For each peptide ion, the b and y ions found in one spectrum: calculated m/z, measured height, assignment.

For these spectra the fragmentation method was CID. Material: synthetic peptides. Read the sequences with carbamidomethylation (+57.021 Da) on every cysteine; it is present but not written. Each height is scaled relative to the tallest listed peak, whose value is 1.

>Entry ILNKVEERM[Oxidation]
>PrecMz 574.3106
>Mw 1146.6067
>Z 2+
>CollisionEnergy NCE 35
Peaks
{166.053, 0.375} <y_1>
{227.175, 0.150} <b_2>
{322.154, 0.125} <y_2>
{341.218, 0.125} <b_3>
{404.205, 0.100} <y_6++>
{451.197, 0.400} <y_3>
{461.227, 0.825} <y_7++>
{469.313, 0.225} <b_4>
{491.788, 0.350} <b_8++>
{517.769, 0.350} <y_8++>
{568.382, 0.150} <b_5>
{580.240, 0.250} <y_4>
{679.308, 1.000} <y_5>
{697.424, 0.200} <b_6>
{807.403, 0.225} <y_6>
{826.467, 0.075} <b_7>
{921.446, 0.325} <y_7>
{982.568, 0.425} <b_8>

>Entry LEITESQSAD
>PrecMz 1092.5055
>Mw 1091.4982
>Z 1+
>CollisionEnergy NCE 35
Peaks
{356.218, 0.020} <b_3>
{420.173, 0.040} <y_4>
{457.266, 0.010} <b_4>
{507.205, 0.150} <y_5>
{586.308, 0.190} <b_5>
{636.247, 0.090} <y_6>
{673.340, 0.150} <b_6>
{737.295, 0.130} <y_7>
{801.399, 0.380} <b_7>
{850.379, 0.180} <y_8>
{888.431, 0.500} <b_8>
{959.468, 1.000} <b_9>
{979.421, 0.050} <y_9>

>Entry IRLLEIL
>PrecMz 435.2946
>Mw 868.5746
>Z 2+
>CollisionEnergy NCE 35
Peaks
{132.102, 0.150} <y_1>
{245.186, 0.170} <y_2>
{270.192, 0.050} <b_2>
{313.205, 0.020} <b_5++>
{369.747, 0.410} <b_6++>
{374.229, 0.070} <y_3>
{378.753, 0.040} <y_6++>
{383.277, 0.020} <b_3>
{496.361, 0.140} <b_4>
{600.397, 0.050} <y_5>
{625.403, 0.400} <b_5>
{738.487, 1.000} <b_6>
{756.498, 0.010} <y_6>

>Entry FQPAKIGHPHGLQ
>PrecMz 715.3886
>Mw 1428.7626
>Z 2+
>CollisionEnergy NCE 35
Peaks
{276.134, 0.070} <b_2>
{454.241, 0.020} <y_4>
{493.780, 0.020} <y_9++>
{551.294, 0.170} <y_5>
{557.301, 0.020} <b_10++>
{577.825, 1.000} <y_11++>
{585.812, 0.020} <b_11++>
{641.854, 0.010} <y_12++>
{642.354, 0.130} <b_12++>
{685.403, 0.050} <b_6>
{688.353, 0.030} <y_6>
{742.425, 0.020} <b_7>
{745.374, 0.100} <y_7>
{858.458, 0.110} <y_8>
{879.484, 0.140} <b_8>
{986.553, 0.040} <y_9>
{1057.590, 0.010} <y_10>
{1113.595, 0.020} <b_10>
{1154.643, 0.340} <y_11>